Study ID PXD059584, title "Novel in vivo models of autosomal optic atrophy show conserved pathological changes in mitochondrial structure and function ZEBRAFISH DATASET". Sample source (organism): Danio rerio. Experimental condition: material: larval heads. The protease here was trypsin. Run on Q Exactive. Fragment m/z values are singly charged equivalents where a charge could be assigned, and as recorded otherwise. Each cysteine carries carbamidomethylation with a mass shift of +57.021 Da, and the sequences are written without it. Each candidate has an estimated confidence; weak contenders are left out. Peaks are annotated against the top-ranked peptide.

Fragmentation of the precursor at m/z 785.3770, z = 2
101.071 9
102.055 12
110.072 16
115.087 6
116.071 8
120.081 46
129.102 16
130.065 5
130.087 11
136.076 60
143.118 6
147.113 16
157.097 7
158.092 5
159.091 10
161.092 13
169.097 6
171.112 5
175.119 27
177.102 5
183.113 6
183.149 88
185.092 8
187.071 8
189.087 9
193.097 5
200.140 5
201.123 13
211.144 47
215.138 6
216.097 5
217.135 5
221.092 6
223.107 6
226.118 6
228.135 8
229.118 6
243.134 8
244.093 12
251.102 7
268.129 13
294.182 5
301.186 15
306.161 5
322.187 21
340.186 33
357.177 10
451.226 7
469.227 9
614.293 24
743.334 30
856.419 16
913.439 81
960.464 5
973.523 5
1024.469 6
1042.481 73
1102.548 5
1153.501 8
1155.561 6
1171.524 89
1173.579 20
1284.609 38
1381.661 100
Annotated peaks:
102.055  E immonium
120.081  F immonium
136.076  Y immonium
143.118  int GI-CO
157.097  int SP-CO
158.092  y1-NH3
161.092  a2
171.112  int GI
175.119  y1
183.149  int PL-CO
185.092  int SP
187.071  int EG
189.087  b2
211.144  int PL
215.138  int LE-CO
243.134  int LE
268.129  b3-H2O
322.187  y2
340.186  int PLE
451.226  y3
469.227  int PLEE
614.293  y4
743.334  y5
856.419  y6
913.439  y7
1024.469  y8-H2O
1042.481  y8
1171.524  y9
1284.609  y10
1381.661  y11
Suggested sequence: TSPLEEGIEYEFR [99%]
Mods: none
Formula: C70H104N16O25
Precursor mass error: +2.3 ppm
Matched intensity: 76%
Backbone bonds with an ion: 11 of 12
Species: Danio rerio
Stretches of unproven order: T1-S2